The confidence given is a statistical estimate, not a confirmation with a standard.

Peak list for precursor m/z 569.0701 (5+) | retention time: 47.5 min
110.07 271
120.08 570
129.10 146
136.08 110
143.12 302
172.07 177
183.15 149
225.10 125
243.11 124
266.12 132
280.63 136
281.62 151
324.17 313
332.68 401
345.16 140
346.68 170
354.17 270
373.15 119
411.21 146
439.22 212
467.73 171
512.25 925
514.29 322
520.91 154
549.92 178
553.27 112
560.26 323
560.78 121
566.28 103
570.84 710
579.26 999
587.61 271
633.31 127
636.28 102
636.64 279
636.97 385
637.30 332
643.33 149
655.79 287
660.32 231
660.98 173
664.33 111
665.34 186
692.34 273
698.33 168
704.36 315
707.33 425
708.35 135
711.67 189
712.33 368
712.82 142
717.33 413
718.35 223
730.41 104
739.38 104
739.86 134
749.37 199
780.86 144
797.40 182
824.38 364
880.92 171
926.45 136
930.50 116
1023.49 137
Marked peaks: 560.26 [y4+], 280.63 [y4++], 707.33 [y5+], 354.17 [y5++], 439.22 [y7++], 655.79 [y11++], 712.33 [y12++], 780.86 [y13++], 520.91 [y13+++], 824.38 [y14++], 549.92 [y14+++], 880.92 [y15++], 587.61 [y15+++], 636.64 [y16+++], 660.32 [y17+++], 698.33 [y18+++], 717.33 [y19+++], 266.12 [b3+], 579.26 [b7+], 692.34 [b8+], 346.68 [b8++], 749.37 [b9+], 467.73 [b11++], 345.16 [y5-H2O++], 281.62 [b7-NH3++], 172.07 [GN internal], 225.10 [SH internal], 243.11 [GQG internal], 110.07 [Imm-H], 120.08 [Imm-F], 636.97 [y16+++ 13C]
Plausible peptides:
1) GAHAGQGLGNAFLSHISAC(cam)DGIFHM(ox)TR (confidence 99%)
PTMs: carbamidomethylation on C19 and oxidation on M25; Molecular formula: C121H185N39O37S2; Precursor mass error: -3.3 ppm; Intensity explained: 54%; Bonds covered: 14 of 26; Stretches of unproven order: G1-H3, A4-G7, S17-D20, G21-I22, H24-R27

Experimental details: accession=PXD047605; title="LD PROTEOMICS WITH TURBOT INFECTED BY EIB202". Origin (species): Scophthalmus maximus. Sample conditions: material: liver lipid droplets; time: 48 hours post-injection; treatment: PBS injection (control). Proteins were cut into peptides with trypsin. Acquisition details: instrument Q Exactive HF, fragmentation HCD.